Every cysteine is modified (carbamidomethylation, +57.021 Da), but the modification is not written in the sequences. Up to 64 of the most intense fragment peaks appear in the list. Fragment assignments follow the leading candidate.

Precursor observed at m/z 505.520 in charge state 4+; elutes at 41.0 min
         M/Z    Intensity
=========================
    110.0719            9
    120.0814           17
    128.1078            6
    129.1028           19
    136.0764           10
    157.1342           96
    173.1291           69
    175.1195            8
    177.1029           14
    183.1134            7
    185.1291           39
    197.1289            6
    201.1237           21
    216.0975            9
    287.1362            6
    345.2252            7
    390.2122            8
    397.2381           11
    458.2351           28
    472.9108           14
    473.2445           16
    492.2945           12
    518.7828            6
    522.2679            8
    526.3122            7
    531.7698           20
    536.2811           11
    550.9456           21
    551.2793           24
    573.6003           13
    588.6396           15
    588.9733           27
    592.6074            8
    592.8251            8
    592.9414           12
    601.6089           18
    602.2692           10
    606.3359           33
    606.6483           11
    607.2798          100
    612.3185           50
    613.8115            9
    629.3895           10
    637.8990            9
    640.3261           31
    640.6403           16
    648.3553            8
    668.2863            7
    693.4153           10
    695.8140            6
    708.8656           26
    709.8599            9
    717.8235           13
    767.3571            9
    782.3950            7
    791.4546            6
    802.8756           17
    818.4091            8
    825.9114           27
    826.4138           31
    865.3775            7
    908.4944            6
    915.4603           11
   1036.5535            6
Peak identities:
- 175.12: y1
- 345.23: y3
- 492.29: y4
- 606.34: y5
- 791.45: y7
- 1036.55: y10
- 518.78: y10^2
- 708.87: y13^2
- 472.91: y13^3
- 782.40: y14^2
- 825.91: y15^2
- 550.95: y15^3
- 588.64: y16^3
- 612.32: y17^3
- 185.13: b2
- 390.21: b8-H2O^2
- 157.13: a2
- 216.10: int. GTG
- 110.07: H immonium
- 120.08: F immonium
- 473.24: y13^3 isotope
- 551.28: y15^3 isotope
- 588.97: y16^3 isotope
- 826.41: y15^2 isotope
Likeliest peptide: ALALSFHGWSGTGKNFVAR (99%)
Elemental formula: C93H139N27O24 | Calculated monoisotopic mass: 2018.0486 Da | Share of listed intensity explained: 46% | Bonds covered: 11 of 18 | Protein: Torsin-3A (TOR3A, Q9H497) | Protein positions: 160-178 | Measured neutral mass: 2018.051 Da | Residues whose order the peaks leave open: A1-L2, H7-W9, S10-T12, G13-K14, V17-A18

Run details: Source species: Homo sapiens. Digestion was done with trypsin. Fragmentation by HCD.